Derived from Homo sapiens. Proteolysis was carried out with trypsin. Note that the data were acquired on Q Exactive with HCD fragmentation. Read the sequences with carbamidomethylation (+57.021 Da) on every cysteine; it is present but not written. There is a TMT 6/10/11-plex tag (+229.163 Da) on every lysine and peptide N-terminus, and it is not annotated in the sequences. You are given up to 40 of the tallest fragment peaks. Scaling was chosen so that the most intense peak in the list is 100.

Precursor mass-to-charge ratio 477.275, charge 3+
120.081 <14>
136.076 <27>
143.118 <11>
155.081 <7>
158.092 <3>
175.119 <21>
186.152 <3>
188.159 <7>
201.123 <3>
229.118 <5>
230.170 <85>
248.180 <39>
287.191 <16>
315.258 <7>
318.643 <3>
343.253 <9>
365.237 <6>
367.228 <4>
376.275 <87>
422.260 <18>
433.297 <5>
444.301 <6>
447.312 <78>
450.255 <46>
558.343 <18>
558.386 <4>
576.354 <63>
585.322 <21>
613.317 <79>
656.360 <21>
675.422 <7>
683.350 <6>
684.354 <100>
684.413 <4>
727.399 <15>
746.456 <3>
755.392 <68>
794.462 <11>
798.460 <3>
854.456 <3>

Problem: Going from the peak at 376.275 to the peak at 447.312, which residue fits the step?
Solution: The match is alanine (A): gap 71.037, residue mass 71.037.

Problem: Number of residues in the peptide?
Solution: 9 amino acid residues.

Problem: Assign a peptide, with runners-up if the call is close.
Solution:
  GYYAAVEAK, almost certain

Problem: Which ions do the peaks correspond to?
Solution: Imm-Y = 136.08; VE-CO internal = 201.12; VE internal = 229.12; cleaved tag = 230.17; b1 = 287.19; y1 = 376.28; a2 = 422.26; y2 = 447.31; b2 = 450.26; y3-H2O = 558.34; y3 = 576.35; a3 = 585.32; b3 = 613.32; a4 = 656.36; y4 = 675.42; b4 = 684.35; a5 = 727.40; y5 = 746.46; b5 = 755.39; b6 = 854.46

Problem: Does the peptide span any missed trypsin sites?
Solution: Zero.

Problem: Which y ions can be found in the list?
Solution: y1, y2, y3, y4 and y5.

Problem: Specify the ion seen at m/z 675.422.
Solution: That peak, m/z 675.422, is y4: the last 4 residues (VEAK), charge 1+.